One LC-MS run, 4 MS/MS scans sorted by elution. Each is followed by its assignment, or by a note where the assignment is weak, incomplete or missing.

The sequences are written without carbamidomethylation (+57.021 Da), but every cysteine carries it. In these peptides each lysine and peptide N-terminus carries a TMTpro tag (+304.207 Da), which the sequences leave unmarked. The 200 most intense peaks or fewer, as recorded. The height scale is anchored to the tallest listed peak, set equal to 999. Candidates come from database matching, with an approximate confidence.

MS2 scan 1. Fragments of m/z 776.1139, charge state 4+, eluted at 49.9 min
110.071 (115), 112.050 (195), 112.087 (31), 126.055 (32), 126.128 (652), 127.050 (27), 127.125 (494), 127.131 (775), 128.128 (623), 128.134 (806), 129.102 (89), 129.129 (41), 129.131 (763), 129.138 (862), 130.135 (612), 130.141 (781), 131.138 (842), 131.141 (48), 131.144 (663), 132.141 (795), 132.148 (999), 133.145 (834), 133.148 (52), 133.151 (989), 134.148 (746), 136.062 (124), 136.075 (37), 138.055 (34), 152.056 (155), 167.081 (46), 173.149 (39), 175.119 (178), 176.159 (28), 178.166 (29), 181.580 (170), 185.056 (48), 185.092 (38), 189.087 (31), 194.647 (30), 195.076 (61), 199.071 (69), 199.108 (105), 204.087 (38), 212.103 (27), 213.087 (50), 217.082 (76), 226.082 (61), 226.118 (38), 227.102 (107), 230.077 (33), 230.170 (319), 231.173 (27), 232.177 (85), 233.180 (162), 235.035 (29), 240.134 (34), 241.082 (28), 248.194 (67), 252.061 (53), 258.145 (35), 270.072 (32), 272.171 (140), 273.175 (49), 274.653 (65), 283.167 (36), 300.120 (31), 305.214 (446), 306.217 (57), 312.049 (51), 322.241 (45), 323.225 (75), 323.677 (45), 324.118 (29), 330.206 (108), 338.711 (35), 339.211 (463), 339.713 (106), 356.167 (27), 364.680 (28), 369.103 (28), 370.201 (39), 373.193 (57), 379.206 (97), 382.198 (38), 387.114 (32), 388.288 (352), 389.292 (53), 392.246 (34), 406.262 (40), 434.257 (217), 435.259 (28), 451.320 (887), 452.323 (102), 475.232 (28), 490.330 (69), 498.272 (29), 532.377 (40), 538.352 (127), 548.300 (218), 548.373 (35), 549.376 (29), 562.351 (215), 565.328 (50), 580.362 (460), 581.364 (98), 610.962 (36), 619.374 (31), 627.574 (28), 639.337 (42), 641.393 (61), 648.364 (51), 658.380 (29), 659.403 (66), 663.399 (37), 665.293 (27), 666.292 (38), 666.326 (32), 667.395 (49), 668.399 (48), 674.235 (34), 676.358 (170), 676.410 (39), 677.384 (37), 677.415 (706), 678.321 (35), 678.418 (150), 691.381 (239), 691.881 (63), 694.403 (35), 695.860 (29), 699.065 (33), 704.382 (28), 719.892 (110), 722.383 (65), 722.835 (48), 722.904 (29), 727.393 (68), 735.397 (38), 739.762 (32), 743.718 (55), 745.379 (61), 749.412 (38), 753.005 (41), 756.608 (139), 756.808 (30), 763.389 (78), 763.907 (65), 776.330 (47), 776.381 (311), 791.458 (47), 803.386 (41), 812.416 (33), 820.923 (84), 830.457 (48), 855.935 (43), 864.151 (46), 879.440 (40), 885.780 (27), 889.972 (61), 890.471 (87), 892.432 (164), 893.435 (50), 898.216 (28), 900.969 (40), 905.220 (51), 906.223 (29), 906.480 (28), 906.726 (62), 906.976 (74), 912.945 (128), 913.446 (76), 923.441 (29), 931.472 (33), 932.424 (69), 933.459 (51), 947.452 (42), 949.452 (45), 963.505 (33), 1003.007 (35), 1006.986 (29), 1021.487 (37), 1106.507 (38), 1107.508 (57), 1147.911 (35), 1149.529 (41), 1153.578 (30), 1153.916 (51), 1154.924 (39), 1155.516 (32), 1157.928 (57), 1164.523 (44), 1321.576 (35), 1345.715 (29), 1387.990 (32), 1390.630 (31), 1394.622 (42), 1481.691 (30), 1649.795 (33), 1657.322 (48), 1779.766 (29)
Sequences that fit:
1) ENQSEGKGSDS[+79.9663]DSEGDNPEK, probability 0.70
2) ENQSEGKGS[+79.9663]DSDSEGDNPEK, probability 0.15
3) ENQSEGKGSDSDS[+79.9663]EGDNPEK, probability 0.10
The peaks do not settle the modification site.
Annotation under the best match: reporter ion = 126.128 | reporter ion = 127.125 | reporter ion = 127.131 | reporter ion = 128.128 | reporter ion = 128.134 | reporter ion = 129.129 | reporter ion = 129.131 | reporter ion = 129.138 | reporter ion = 130.135 | reporter ion = 130.141 | reporter ion = 131.138 | reporter ion = 131.141 | reporter ion = 131.144 | reporter ion = 132.141 | reporter ion = 132.148 | reporter ion = 133.145 | reporter ion = 133.148 | reporter ion = 133.151 | reporter ion = 134.148 | int. SE-CO = 189.087 | int. SE-H2O = 199.071 | int. PE-CO = 199.108 | int. NP = 212.103 | int. SE = 217.082 | int. PE = 227.102 | int. DN = 230.077 | whole tag = 305.214 | whole tag 13C = 306.217 | y3-H2O 2+ = 330.206 | y3 2+ = 339.211 | y3 2+ 13C = 339.713 | a1 = 406.262 | b1 = 434.257 | b1 13C = 435.259 | y1 = 451.320 | y1 13C = 452.323 | int. GK = 490.330 | b2 = 548.300 | y2-H2O = 562.351 | y2 = 580.362 | y2 13C = 581.364 | int. EGK = 619.374 | a3 = 648.364 | y3-H2O = 659.403 | b3 = 676.358 | y3 = 677.415 | y3 13C = 678.418 | b7 2+ = 691.381 | b7 2+ 13C = 691.881 | b8 2+ = 719.892 | a4 = 735.397 | b4-H2O = 745.379 | b4 = 763.389 | y4 = 791.458 | b10-NH3 2+ = 812.416 | b10 2+ = 820.923 | b5 = 892.432 | b5 13C = 893.435 | y5 = 906.480 | b12-H3PO4 2+ = 912.945 | b12-H3PO4 2+ 13C = 913.446 | b6-NH3 = 932.424 | b6 = 949.452 | y6 = 963.505

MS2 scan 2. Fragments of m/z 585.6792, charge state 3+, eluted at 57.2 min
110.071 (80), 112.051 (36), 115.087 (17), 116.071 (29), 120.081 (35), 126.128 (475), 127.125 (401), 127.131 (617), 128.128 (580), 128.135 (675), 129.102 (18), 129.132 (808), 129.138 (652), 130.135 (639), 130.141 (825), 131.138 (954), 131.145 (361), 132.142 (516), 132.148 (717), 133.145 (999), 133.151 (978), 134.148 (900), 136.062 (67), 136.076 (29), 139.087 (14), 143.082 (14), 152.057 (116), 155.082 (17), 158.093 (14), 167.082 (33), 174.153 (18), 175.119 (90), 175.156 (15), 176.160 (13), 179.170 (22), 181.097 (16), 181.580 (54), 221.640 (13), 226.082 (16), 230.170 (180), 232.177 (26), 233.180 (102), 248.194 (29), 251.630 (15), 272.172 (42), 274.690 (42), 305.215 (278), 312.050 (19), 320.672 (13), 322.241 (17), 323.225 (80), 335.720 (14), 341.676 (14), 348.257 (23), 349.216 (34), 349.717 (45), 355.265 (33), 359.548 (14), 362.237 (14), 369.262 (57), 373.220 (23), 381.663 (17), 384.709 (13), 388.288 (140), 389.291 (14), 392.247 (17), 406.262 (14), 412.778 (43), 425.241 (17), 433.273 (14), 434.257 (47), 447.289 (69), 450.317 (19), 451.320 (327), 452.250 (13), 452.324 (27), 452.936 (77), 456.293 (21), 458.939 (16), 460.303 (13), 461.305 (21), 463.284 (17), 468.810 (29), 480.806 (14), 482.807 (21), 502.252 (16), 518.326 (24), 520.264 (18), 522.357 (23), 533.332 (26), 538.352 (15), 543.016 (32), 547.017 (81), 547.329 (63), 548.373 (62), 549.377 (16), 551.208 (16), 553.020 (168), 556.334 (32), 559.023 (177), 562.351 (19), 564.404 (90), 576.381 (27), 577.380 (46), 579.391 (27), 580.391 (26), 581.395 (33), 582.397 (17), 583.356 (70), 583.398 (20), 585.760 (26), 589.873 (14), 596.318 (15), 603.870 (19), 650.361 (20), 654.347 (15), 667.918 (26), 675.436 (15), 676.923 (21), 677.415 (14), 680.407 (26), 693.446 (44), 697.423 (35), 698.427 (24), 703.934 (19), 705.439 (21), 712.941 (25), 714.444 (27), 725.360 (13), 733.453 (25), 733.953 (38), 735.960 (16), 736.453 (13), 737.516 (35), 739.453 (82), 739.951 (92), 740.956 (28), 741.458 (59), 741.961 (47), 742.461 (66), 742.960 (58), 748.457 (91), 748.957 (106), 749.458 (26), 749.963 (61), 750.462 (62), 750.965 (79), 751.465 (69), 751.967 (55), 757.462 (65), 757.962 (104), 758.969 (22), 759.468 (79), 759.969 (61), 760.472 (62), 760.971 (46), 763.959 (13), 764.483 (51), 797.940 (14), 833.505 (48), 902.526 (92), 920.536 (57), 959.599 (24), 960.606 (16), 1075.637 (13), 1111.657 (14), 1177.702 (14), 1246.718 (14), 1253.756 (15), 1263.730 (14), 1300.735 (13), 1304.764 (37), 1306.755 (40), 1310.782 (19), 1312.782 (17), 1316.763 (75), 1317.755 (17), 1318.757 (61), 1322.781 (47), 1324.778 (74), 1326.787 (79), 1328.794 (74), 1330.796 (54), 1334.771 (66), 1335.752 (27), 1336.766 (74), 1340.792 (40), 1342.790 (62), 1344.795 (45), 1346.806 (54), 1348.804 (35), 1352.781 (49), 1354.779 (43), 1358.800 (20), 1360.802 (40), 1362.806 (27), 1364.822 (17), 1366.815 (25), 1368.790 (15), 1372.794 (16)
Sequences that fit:
1) KSS[+79.9663]AELK, probability 0.98
Share of listed intensity explained: 67%
Annotation: reporter ion = 126.128 | reporter ion = 127.125 | reporter ion = 127.131 | reporter ion = 128.128 | reporter ion = 128.135 | reporter ion = 129.132 | reporter ion = 129.138 | reporter ion = 130.135 | reporter ion = 130.141 | reporter ion = 131.138 | reporter ion = 131.145 | reporter ion = 132.142 | reporter ion = 132.148 | reporter ion = 133.145 | reporter ion = 133.151 | reporter ion = 134.148 | whole tag = 305.215 | b1 2+ = 369.262 | b2 2+ = 412.778 | b3-H3PO4 2+ = 447.289 | y1 = 451.320 | y1 13C = 452.324 | b4-H3PO4 2+ = 482.807 | b5-H3PO4 2+ = 547.329 | p-H3PO4 3+ = 553.020 | y2 = 564.404 | b5 2+ = 596.318 | b6-H3PO4 2+ = 603.870 | y3-H2O = 675.436 | y3 = 693.446 | b1 = 737.516 | y4 = 764.483 | y5-H3PO4 = 833.505 | y6-H3PO4 = 920.536

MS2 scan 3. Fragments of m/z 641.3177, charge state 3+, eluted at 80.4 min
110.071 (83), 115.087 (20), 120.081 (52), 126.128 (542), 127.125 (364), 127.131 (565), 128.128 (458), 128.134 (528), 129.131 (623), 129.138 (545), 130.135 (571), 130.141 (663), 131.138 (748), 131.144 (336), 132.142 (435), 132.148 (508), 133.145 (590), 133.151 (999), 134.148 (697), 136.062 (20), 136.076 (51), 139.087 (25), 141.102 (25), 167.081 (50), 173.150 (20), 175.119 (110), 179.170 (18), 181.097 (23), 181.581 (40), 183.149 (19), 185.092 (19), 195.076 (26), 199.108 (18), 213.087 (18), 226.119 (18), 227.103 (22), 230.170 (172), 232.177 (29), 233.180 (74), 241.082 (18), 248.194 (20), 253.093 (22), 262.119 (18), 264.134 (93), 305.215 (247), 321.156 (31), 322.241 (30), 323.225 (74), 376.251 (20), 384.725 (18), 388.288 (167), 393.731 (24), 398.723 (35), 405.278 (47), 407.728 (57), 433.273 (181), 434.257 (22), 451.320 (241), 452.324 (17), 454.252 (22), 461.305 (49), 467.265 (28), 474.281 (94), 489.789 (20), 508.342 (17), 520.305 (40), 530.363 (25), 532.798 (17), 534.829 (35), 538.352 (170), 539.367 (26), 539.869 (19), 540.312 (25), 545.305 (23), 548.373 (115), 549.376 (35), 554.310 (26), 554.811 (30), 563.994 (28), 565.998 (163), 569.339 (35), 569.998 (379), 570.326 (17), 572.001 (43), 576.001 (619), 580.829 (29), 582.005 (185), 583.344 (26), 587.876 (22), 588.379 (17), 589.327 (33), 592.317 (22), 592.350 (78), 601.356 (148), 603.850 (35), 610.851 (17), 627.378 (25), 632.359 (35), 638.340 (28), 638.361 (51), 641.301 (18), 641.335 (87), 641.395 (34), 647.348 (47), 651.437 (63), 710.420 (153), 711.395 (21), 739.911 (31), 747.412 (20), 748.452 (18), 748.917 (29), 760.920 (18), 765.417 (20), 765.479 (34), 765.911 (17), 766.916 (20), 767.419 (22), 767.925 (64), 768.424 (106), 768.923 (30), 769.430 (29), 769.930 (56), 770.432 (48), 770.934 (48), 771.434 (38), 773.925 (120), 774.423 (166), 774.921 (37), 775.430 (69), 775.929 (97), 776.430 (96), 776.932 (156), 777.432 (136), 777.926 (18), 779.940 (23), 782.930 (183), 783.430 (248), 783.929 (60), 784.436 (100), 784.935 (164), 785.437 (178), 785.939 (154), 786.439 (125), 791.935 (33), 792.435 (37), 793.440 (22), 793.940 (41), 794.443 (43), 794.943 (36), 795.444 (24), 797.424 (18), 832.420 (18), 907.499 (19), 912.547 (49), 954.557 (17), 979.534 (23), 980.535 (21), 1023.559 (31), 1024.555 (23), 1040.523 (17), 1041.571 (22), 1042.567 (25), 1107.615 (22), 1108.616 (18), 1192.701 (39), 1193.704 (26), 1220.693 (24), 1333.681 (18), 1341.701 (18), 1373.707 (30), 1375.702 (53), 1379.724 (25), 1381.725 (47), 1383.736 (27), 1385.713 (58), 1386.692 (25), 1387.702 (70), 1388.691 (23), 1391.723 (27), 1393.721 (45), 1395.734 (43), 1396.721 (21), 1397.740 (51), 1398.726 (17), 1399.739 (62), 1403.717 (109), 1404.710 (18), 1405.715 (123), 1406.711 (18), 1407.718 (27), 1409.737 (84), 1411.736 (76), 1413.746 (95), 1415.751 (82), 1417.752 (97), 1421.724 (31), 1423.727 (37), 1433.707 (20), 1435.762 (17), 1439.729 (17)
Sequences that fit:
1) QSS[+79.9663]S[+79.9663]RFNLSK, probability 0.85
Share of listed intensity explained: 53%
Annotation: imm. F = 120.081 | reporter ion = 126.128 | reporter ion = 127.125 | reporter ion = 127.131 | reporter ion = 128.128 | reporter ion = 128.134 | reporter ion = 129.131 | reporter ion = 129.138 | reporter ion = 130.135 | reporter ion = 130.141 | reporter ion = 131.138 | reporter ion = 131.144 | reporter ion = 132.142 | reporter ion = 132.148 | reporter ion = 133.145 | reporter ion = 133.151 | reporter ion = 134.148 | whole tag = 305.215 | a1 = 405.278 | b1 = 433.273 | y1 = 451.320 | y1 13C = 452.324 | b2 = 520.305 | y6 2+ = 534.829 | y2 = 538.352 | y7-H3PO4 2+ = 569.339 | b3-H3PO4 = 589.327 | y3 = 651.437 | y4-NH3 = 748.452 | y4 = 765.479 | y5 = 912.547

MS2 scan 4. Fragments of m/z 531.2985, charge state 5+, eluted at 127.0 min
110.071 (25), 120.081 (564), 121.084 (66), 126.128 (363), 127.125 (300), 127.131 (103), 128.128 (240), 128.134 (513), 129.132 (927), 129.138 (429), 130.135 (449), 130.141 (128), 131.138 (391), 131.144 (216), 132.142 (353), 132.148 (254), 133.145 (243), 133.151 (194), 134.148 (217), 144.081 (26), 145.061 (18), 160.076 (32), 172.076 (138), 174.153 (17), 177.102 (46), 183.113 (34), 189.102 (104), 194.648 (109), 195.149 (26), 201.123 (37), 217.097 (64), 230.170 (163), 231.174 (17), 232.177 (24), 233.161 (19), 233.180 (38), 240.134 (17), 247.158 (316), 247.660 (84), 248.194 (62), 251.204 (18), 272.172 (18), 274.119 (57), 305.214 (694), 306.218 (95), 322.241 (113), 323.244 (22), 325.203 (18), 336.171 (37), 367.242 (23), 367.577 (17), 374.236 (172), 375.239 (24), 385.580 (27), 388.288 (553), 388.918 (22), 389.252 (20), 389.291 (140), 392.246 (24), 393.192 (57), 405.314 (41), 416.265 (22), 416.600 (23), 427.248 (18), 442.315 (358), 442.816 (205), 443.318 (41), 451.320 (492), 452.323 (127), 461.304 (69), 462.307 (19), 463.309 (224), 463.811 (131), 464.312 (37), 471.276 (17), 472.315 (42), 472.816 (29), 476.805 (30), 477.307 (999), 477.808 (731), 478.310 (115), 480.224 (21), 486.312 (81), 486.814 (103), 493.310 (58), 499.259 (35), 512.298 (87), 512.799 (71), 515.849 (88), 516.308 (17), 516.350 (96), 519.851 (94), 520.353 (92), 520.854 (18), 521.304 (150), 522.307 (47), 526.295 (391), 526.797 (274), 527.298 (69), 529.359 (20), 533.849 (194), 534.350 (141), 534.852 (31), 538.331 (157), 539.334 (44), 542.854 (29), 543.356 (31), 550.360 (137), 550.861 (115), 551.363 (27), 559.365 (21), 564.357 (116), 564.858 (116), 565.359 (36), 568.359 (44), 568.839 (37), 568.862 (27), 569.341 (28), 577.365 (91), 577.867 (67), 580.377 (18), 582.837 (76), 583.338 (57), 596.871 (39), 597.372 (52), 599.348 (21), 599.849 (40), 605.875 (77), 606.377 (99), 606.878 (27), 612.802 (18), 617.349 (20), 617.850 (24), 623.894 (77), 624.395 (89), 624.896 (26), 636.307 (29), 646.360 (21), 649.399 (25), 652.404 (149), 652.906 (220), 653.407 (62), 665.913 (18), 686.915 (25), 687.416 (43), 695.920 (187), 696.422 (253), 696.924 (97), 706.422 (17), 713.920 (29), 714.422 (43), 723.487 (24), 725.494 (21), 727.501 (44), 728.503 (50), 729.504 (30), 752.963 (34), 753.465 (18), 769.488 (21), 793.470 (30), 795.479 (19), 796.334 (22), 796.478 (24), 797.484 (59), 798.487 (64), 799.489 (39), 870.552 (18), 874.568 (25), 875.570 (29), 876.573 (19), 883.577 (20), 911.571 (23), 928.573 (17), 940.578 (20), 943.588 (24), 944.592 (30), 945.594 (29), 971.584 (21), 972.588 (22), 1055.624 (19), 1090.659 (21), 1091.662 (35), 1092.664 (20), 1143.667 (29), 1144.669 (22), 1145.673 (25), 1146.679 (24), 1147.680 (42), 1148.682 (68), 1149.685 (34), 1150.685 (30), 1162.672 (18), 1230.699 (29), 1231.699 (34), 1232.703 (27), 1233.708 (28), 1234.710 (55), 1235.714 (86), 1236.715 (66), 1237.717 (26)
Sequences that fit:
1) S[+79.9663]FKLSGFS[+79.9663]FKK, probability 0.98
Share of listed intensity explained: 66%
Annotation: imm. F = 120.081 | imm. F 13C = 121.084 | reporter ion = 126.128 | reporter ion = 127.125 | reporter ion = 127.131 | reporter ion = 128.128 | reporter ion = 128.134 | reporter ion = 129.132 | reporter ion = 129.138 | reporter ion = 130.135 | reporter ion = 130.141 | reporter ion = 131.138 | reporter ion = 131.144 | reporter ion = 132.142 | reporter ion = 132.148 | reporter ion = 133.145 | reporter ion = 133.151 | reporter ion = 134.148 | whole tag = 305.214 | whole tag 13C = 306.218 | y2 2+ = 442.315 | y2 2+ 13C = 442.816 | y2 2+ 13C2 = 443.318 | y1 = 451.320 | y1 13C = 452.323 | b3-H3PO4 2+ = 477.307 | b3-H3PO4 2+ 13C = 477.808 | b3-H3PO4 2+ 13C2 = 478.310 | y3 2+ = 515.849 | y3 2+ 13C = 516.350 | b2-H3PO4 = 521.304 | b2-H3PO4 13C = 522.307 | b3 2+ = 526.295 | b3 2+ 13C = 526.797 | b3 2+ 13C2 = 527.298 | b4-H3PO4 2+ = 533.849 | b4-H3PO4 2+ 13C = 534.350 | b4-H3PO4 2+ 13C2 = 534.852 | y4-H3PO4 2+ = 550.360 | y4-H3PO4 2+ 13C = 550.861 | y4-H3PO4 2+ 13C2 = 551.363 | b5-H3PO4 2+ = 577.365 | b5-H3PO4 2+ 13C = 577.867 | b4 2+ = 582.837 | b4 2+ 13C = 583.338 | y4 2+ = 599.348 | b6-H3PO4 2+ = 605.875 | b6-H3PO4 2+ 13C = 606.377 | b6-H3PO4 2+ 13C2 = 606.878 | b5-H2O 2+ = 617.349 | b5-H2O 2+ 13C = 617.850 | y5-H3PO4 2+ = 623.894 | y5-H3PO4 2+ 13C = 624.395 | y5-H3PO4 2+ 13C2 = 624.896 | y6-H3PO4 2+ = 652.404 | y6-H3PO4 2+ 13C = 652.906 | y6-H3PO4 2+ 13C2 = 653.407 | y7-H3PO4 2+ = 695.920 | y7-H3PO4 2+ 13C = 696.422 | y7-H3PO4 2+ 13C2 = 696.924

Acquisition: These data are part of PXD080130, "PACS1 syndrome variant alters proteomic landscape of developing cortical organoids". The sample was prepared from Homo sapiens. Conditions of this sample: material: cortical organoids. The sample was digested using trypsin. Fragmentation was carried out by HCD, with Orbitrap Fusion Lumos as the instrument.